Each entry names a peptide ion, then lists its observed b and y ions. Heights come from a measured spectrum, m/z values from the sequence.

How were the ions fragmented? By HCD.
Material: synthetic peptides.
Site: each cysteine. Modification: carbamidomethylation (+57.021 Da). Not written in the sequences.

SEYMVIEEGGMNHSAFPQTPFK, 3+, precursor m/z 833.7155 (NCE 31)
147.11 363 y1
217.08 955 b2
294.18 70 y2
359.20 38 y6²⁺
380.15 999 b3
391.23 601 y3
492.28 141 y4
511.19 223 b4
580.30 56 y10²⁺
610.25 260 b5
620.34 47 y5
637.32 103 y11²⁺
717.39 422 y6
731.35 114 y13²⁺
759.86 244 y14²⁺
824.38 399 y15²⁺
864.46 255 y7
888.90 220 y16²⁺
935.50 87 y8
945.45 383 y17²⁺
994.98 455 y18²⁺
1022.53 101 y9
1060.50 63 y19²⁺
1142.03 60 y20²⁺
1273.63 25 y11
1518.72 26 y14
1776.80 22 y16

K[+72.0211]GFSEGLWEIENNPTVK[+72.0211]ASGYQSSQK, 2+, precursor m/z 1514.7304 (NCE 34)
147.11 62 y1
258.14 452 b2
275.17 132 y2
362.20 255 y3
405.21 482 b3
449.24 515 y4
492.25 110 b4
577.29 383 y5
621.29 84 b5
740.36 200 y6
791.39 109 b7
797.38 480 y7
884.41 759 y8
937.45 84 b16²⁺
955.45 923 y9
1106.52 246 b9
1155.56 999 y10
1219.60 149 b10
1254.63 161 y11
1452.73 697 y13
1566.78 111 y14

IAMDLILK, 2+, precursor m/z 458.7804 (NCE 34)
147.11 380 y1
185.13 506 b2
260.20 713 y2
316.17 94 b3
373.28 342 y3
431.20 858 b4
486.36 318 y4
544.28 347 b5
601.39 256 y5
732.43 732 y6
803.47 999 y7

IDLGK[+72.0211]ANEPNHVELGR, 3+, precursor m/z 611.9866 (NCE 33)
175.12 126 y1
229.12 525 b2
232.14 126 y2
342.20 35 b3
345.22 193 y3
355.70 85 y6²⁺
399.22 43 b4
412.72 39 y7²⁺
461.25 342 y8²⁺
474.27 352 y4
525.77 25 y9²⁺
573.34 216 y5
582.79 179 y10²⁺
599.34 13 b5
618.31 599 y11²⁺
710.39 176 y6
718.37 191 y12²⁺
746.88 552 y13²⁺
803.42 205 y14²⁺
824.44 81 y7
860.93 155 y15²⁺
921.49 999 y8
1050.53 172 y9
1164.58 295 y10
1235.61 328 y11
1261.62 39 b11
1435.73 13 y12
1492.75 25 y13

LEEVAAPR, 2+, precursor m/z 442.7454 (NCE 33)
175.12 506 y1
243.13 64 b2
257.16 44 y5²⁺
272.17 114 y2
343.21 32 y3
372.18 30 b3
386.20 999 y7²⁺
414.25 121 y4
513.31 38 y5
642.36 437 y6

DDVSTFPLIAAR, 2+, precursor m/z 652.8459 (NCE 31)
175.12 474 y1
231.06 519 b2
317.19 145 y3
320.71 64 y6²⁺
330.13 337 b3
394.24 43 y7²⁺
417.16 46 b4
430.28 70 y4
518.21 31 b5
543.36 90 y5
640.41 999 y6
665.28 10 b6
787.48 318 y7
875.41 5 b8
888.53 331 y8
975.56 614 y9
1059.54 11 b10
1074.63 25 y10

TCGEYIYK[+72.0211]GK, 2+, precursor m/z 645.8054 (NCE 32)
147.11 480 y1
204.13 297 y2
319.11 997 b3
404.25 605 y3
567.31 917 y4
680.40 498 y5
843.46 697 y6
972.50 83 y7
1029.53 999 y8

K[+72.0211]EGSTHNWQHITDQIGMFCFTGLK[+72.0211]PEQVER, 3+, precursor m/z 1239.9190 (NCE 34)
175.12 493 y1
330.17 117 b2
531.29 154 y4
639.29 244 b10²⁺
695.83 162 b11²⁺
757.38 999 y6
803.87 301 b13²⁺
867.90 225 b14²⁺
952.95 292 b16²⁺
957.50 347 y7
1012.45 97 b8
1127.61 339 y9
1140.51 151 b9
1228.65 338 y10
1277.57 236 b10
1375.72 208 y11

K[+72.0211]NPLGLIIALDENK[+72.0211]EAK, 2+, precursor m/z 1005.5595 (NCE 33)
147.11 274 y1
218.15 558 y2
315.17 87 b2
412.22 610 b3
496.81 85 b9²⁺
525.30 999 b4
582.32 53 b5
695.41 247 b6
790.39 134 y6
808.49 428 b7
921.58 335 b8
992.61 275 b9

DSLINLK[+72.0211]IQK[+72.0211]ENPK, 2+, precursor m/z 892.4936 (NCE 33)
147.11 268 y1
203.07 189 b2
244.17 484 y2
316.15 739 b3
358.21 392 y3
429.23 221 b4
487.25 275 y4
543.28 123 b5
564.82 37 y8²⁺
656.36 210 b6
687.37 384 y5
815.43 690 y6
856.48 112 b7
928.51 962 y7
1128.63 999 y8
1241.71 439 y9
1355.75 878 y10
1468.84 142 y11

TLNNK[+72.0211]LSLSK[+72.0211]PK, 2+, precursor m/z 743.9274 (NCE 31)
147.11 421 y1
215.14 325 b2
244.17 999 y2
329.18 92 b3
443.22 98 b4
444.28 55 y3
531.31 181 y4
643.34 138 b5
644.40 109 y5
670.87 58 b11²⁺
731.43 480 y6
843.46 13 b7
844.51 339 y7
1044.63 15 y8
1158.67 70 y9
1272.72 39 y10

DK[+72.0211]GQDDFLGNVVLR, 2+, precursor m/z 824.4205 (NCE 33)
175.12 220 y1
288.20 211 y2
316.15 397 b2
373.17 193 b3
387.27 212 y3
486.34 108 y4
501.23 46 b4
600.38 98 y5
616.26 46 b5
657.40 630 y6
731.28 15 b6
766.91 8 y13²⁺
770.49 370 y7
878.35 21 b7
917.56 404 y8
991.44 18 b8
1032.58 378 y9
1147.61 569 y10
1261.57 11 b11
1275.67 141 y11
1332.69 999 y12

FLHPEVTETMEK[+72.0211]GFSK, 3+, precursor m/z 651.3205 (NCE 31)
147.11 999 y1
234.14 441 y2
261.16 26 b2
312.66 63 b5²⁺
319.68 15 y5²⁺
381.21 248 y3
384.20 127 y6²⁺
398.22 817 b3
412.72 160 b7²⁺
438.23 789 y4
449.72 195 y7²⁺
477.24 42 b8²⁺
500.24 45 y8²⁺
624.31 242 b5
638.35 797 y5
723.38 368 b6
767.39 963 y6
824.43 155 b7
846.40 28 y14²⁺
859.91 6 b14²⁺
898.43 451 y7
953.47 493 b8
999.48 390 y8
1054.52 297 b9
1128.52 70 y9
1185.56 8 b10
1314.60 31 b11